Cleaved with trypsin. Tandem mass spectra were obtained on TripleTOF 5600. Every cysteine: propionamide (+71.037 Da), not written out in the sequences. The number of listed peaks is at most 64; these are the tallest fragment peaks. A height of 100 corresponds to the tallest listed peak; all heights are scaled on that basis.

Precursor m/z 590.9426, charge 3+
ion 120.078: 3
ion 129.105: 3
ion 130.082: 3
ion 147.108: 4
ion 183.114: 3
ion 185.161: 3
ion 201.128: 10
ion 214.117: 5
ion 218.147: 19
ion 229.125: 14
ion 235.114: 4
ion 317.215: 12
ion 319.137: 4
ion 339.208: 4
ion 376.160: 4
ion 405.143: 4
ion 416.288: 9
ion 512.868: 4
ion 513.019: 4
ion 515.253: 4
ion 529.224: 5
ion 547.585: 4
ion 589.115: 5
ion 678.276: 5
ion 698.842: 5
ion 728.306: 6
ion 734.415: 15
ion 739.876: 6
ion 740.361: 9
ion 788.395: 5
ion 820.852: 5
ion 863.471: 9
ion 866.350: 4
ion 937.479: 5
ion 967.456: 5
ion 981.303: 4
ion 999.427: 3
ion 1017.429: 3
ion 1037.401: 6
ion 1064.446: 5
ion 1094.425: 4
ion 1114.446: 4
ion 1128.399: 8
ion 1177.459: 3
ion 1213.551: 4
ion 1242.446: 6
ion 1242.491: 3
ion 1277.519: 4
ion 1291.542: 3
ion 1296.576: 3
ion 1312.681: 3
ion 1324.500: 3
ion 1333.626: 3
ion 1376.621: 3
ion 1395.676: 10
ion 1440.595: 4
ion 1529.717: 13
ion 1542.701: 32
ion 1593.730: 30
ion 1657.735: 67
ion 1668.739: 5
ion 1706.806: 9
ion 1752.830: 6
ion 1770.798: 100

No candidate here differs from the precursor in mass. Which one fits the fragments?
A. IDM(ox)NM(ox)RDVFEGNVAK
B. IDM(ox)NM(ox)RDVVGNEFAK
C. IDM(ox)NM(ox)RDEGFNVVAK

Candidate C: IDM(ox)NM(ox)RDEGFNVVAK.

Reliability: 0.99
Fragment assignments: 218.147: y2, 317.215: y3, 416.288: y4, 339.208: y6++, 734.415: y7, 863.471: y8, 1395.676: y12, 1542.701: y13, 1657.735: y14, 376.160: b3, 1037.401: b8, 1094.425: b9, 678.276: b11++, 1593.730: y14-CH4SO, 820.852: y14-NH3++, 1291.542: b11-CH4SO, 120.078: immonium F